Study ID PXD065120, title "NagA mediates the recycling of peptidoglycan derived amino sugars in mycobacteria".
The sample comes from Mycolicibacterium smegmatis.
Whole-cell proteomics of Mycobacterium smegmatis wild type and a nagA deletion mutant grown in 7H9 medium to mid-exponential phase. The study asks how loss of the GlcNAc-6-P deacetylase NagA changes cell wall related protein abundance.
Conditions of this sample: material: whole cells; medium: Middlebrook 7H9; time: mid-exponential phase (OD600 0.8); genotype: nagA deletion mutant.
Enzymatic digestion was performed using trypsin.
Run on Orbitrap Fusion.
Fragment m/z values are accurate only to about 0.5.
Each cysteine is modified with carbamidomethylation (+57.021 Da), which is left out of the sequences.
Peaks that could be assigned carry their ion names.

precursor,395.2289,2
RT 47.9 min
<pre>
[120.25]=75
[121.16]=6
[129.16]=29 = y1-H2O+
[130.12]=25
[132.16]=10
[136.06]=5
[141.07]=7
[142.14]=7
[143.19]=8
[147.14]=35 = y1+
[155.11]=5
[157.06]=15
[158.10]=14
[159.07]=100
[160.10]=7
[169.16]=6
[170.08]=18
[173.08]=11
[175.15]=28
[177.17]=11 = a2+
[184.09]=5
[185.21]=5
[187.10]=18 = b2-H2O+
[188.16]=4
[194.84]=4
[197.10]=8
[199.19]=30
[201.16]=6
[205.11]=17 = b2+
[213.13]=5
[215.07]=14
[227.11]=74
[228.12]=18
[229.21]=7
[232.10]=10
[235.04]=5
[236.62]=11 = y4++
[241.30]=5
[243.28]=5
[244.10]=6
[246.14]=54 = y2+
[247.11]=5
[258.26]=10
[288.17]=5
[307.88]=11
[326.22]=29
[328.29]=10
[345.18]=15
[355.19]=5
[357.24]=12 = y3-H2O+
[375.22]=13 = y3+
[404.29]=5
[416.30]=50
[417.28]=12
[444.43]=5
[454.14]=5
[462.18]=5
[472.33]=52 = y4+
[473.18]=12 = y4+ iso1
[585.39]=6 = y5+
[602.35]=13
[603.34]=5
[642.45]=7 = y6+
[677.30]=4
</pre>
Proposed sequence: FGLPEVK
Match confidence: 80%
Could also be: FGIPEVK [20%]
Neutral mass: 788.443 Da